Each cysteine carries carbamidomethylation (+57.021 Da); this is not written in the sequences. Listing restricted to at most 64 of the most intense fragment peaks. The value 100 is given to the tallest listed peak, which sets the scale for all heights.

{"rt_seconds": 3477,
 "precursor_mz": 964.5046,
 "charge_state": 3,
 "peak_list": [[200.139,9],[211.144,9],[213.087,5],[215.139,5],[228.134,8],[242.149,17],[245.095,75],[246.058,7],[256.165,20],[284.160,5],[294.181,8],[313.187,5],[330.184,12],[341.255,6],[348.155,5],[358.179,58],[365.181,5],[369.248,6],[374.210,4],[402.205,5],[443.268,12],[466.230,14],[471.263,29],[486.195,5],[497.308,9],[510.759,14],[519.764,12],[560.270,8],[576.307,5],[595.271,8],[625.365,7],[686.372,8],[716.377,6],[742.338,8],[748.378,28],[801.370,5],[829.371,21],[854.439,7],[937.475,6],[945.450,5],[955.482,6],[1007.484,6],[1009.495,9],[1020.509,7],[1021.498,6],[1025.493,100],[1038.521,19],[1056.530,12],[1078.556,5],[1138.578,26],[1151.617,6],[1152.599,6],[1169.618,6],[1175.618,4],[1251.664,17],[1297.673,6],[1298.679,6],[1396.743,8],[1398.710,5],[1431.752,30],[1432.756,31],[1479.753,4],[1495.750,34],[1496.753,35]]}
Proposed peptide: unassigned
Measured neutral mass: 2890.492 Da

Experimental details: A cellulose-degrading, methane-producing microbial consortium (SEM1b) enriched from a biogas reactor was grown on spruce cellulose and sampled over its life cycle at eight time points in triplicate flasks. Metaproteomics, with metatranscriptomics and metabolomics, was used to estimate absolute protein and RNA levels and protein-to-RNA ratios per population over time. Sample details: organism: SEM1b microbial consortium (Ruminiclostridium thermocellum, Coprothermobacter proteolyticus, Methanothermobacter thermautotrophicus and others); material: cells from culture; medium: spruce cellulose medium; time: 13 h. Proteolytic enzyme: trypsin. Instrument: Q Exactive; fragmentation: HCD.